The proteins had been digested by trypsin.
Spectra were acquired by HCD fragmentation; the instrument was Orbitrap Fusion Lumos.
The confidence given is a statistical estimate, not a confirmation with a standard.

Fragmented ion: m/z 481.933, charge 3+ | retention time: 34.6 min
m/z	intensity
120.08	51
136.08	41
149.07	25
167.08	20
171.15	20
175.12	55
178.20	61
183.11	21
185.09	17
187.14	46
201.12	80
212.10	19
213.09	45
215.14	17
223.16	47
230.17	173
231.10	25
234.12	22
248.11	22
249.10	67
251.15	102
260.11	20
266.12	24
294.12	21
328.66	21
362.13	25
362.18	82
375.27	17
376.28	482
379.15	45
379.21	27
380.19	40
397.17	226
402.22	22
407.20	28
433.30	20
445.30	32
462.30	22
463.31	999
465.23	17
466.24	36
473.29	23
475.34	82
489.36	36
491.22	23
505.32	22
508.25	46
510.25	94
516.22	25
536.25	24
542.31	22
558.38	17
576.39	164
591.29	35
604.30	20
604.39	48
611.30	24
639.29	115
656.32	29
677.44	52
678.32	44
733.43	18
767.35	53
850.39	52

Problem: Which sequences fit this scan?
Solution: MQHLEQTLSK(+229.16), very strong, 99%

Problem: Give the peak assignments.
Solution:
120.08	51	unassigned
136.08	41	unassigned
149.07	25	unassigned
167.08	20	unassigned
171.15	20	unassigned
175.12	55	unassigned
178.20	61	unassigned
183.11	21	int(LS-18)
185.09	17	unassigned
187.14	46	int(TL-28)
201.12	80	int(LS)
212.10	19	unassigned
213.09	45	unassigned
215.14	17	int(TL)
223.16	47	y2-18^2
230.17	173	whole tag
231.10	25	unassigned
234.12	22	unassigned
248.11	22	unassigned
249.10	67	unassigned
251.15	102	int(HL)
260.11	20	b2
266.12	24	int(QH)
294.12	21	unassigned
328.66	21	unassigned
362.13	25	unassigned
362.18	82	int(HLE-18)
375.27	17	unassigned
376.28	482	y1
379.15	45	b3-18
379.21	27	int(QHL)
380.19	40	int(HLE)
397.17	226	b3
402.22	22	unassigned
407.20	28	unassigned
433.30	20	unassigned
445.30	32	y2-18
462.30	22	unassigned
463.31	999	y2
465.23	17	unassigned
466.24	36	unassigned
473.29	23	unassigned
475.34	82	unassigned
489.36	36	unassigned
491.22	23	unassigned
505.32	22	unassigned
508.25	46	int(QHLE)
510.25	94	b4
516.22	25	unassigned
536.25	24	unassigned
542.31	22	unassigned
558.38	17	y3-18
576.39	164	y3
591.29	35	unassigned
604.30	20	unassigned
604.39	48	unassigned
611.30	24	a5
639.29	115	b5
656.32	29	unassigned
677.44	52	y4
678.32	44	unassigned
733.43	18	unassigned
767.35	53	b6
850.39	52	b7-18

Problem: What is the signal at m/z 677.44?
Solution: The peak at m/z 677.44 is the ion y4, which here means the last 4 residues (TLSK), charge 1+.

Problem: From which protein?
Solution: Alpha-1-antitrypsin 1-1 (Serpina1a, P07758), residues 278 to 287; number of other genes with the same peptide: 2.

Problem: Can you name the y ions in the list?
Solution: y1, y2, y3 and y4.